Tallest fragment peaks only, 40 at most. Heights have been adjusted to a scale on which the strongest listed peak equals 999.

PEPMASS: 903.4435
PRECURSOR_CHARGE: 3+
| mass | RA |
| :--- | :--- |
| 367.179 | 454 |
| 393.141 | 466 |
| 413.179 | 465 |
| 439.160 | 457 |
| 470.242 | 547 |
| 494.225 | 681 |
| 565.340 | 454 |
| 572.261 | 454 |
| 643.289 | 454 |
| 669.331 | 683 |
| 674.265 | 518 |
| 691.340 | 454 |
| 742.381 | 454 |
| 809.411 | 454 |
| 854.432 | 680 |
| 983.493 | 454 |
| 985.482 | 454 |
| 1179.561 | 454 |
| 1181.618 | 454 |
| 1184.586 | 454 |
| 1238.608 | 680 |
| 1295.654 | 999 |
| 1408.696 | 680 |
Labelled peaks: 565.340 -> y5+, 1238.608 -> y12+, 1408.696 -> y14+ +IG, 1184.586 -> y23++, 854.432 -> b8+
Top candidate: DPQTEAIVM(+15.99)IGEIGGSAEEEAAAYIK
Probability correct: 0.60

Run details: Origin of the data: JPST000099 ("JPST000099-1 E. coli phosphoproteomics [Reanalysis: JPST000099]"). Organism of origin: Escherichia coli. Sample conditions: extract: phosphopeptide enrichment. Proteins were digested with trypsin. Instrument | TripleTOF 5600.